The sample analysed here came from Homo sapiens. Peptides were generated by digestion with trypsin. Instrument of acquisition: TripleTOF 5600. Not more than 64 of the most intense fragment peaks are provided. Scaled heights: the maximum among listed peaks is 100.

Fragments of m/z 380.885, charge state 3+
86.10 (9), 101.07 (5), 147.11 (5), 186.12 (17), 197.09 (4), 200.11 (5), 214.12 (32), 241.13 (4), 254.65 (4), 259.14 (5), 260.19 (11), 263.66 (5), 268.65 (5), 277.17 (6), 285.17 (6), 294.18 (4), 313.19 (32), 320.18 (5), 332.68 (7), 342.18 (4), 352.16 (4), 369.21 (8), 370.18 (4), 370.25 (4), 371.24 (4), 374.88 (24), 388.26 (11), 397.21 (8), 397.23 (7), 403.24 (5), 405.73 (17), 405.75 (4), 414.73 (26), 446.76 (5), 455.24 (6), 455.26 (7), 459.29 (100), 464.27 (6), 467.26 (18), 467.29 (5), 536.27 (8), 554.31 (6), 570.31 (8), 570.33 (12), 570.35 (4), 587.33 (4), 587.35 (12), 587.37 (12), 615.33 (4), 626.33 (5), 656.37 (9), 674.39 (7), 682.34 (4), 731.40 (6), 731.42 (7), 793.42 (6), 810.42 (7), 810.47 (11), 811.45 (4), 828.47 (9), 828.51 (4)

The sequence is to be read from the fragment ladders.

The precursor, m/z 380.885 with charge state 3+, has neutral mass 1139.633 Da.

y ions read from the C-terminal end; the starting point is water plus a proton (19.018):
y1 147.11: +128.09 = K
y2 260.19: +113.08 = L/I
y3 388.26: +128.07 = Q
y4 459.29: +71.03 = A
y5 587.35: +128.06 = Q
y6 674.39: +87.04 = S
y7 731.40: +57.01 = G
y8 828.47: +97.07 = P
Final y -> MH+: 312.17 = residues left unassigned

Here is the b series, read from the N-terminus and starting from a proton (1.007):
b2 214.12: +213.11 = maybe G + R, or N + V; order not shown
b3 313.19: +99.07 = V
b5 467.26: +154.07 = maybe G + P; order not shown
b7 682.34: +215.08 = maybe N + T, or Q + S; order not shown

The steps fix [213.11]VPGSQAQLK, where a mass stands for residues that they leave open. Each L may be isoleucine.

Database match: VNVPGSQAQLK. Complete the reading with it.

213.11: VN, 213.111 by calculation
Peptide mass: 1139.630 Da (calculated).

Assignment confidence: 99%
Assigned peaks: y1 (147.11) | y2 (260.19) | y3 (388.26) | y4 (459.29) | y5 (587.35) | y5++ (294.18) | y6 (674.39) | y7 (731.40) | y8 (828.47) | y8++ (414.73) | y9++ (464.27) | b2 (214.12) | b3 (313.19) | b5 (467.26) | b7 (682.34) | y3-H2O (370.25) | y5-NH3 (570.33) | y6-H2O (656.37) | y8-H2O++ (405.73) | y9-H2O++ (455.26) | b2-NH3 (197.09) | b6-H2O (536.27) | a2 (186.12) | precursor-H2O+++ (374.88) | Imm-L/I (86.10)